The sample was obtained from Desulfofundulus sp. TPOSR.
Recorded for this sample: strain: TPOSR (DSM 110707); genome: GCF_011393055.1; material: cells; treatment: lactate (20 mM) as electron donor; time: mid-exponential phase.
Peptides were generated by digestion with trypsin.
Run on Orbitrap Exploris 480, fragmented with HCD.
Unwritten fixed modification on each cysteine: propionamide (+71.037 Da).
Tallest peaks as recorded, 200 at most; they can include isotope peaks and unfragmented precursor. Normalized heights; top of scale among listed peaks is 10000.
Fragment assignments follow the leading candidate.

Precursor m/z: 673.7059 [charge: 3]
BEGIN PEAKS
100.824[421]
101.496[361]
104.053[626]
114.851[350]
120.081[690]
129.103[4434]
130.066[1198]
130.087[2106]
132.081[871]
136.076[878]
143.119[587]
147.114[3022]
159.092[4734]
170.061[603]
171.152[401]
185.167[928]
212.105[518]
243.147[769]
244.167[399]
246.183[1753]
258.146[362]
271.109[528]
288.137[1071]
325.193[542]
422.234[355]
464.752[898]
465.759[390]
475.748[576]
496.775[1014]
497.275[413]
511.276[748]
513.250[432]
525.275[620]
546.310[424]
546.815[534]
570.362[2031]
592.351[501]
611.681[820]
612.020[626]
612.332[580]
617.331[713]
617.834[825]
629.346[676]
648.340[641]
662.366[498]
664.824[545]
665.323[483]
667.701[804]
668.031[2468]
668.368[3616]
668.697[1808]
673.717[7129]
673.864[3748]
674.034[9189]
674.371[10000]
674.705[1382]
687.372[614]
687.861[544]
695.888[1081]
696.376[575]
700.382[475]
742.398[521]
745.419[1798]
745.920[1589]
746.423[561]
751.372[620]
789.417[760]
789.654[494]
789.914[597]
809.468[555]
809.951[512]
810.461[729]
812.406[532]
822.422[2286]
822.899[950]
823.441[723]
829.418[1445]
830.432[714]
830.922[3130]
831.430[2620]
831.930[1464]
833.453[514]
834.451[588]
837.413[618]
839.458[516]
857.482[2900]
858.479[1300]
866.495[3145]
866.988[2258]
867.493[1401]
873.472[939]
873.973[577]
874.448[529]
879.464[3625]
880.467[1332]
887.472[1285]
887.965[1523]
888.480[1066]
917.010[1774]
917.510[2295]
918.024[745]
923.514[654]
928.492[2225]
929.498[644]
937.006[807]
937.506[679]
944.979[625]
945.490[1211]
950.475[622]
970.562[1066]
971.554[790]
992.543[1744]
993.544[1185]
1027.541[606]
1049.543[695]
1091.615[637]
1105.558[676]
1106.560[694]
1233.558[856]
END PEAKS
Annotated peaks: 147.114: y1, 246.183: y2, 570.362: y5, 879.464: y8, 992.543: y9, 496.775: y9^2+, 1091.615: y10, 546.310: y10^2+, 695.888: y13^2+, 745.419: y14^2+, 809.468: y15^2+, 866.495: y16^2+, 917.010: y17^2+, 611.681: y17^3+, 288.137: b2, 629.346: b5, 700.382: b6, 829.418: b7, 928.492: b8, 464.752: b8^2+, 830.922: b15^2+, 887.472: b16^2+, 937.006: b17^2+, 129.103: y1-18, 130.087: y1-17, 687.372: y13-17^2+, 857.482: y16-18^2+, 513.250: b4-17, 812.406: b7-17, 667.701: precursor-18^3+, 668.031: precursor-17^3+, 212.105: int(PN), 243.147: int(NK), 159.092: Imm-W, 497.275: y9^2+ 13C, 546.815: y10^2+ 13C, 612.020: y17^3+ 13C, 668.368: precursor-17^3+ 13C, 668.697: precursor-17^3+ 13C2, 745.920: y14^2+ 13C, 746.423: y14^2+ 13C2, 831.430: b15^2+ 13C, 831.930: b15^2+ 13C2, 880.467: y8 13C, 917.510: y17^2+ 13C, 929.498: b8 13C, 937.506: b17^2+ 13C, 993.544: y9 13C
ID: WTNKVAEVVLGTEPNIVK, carrying a sodium ion in place of a proton (+21.982 Da) at an undetermined site
Reliability: 90%
Alternatives: none in contention
Observed mass: 2018.096 Da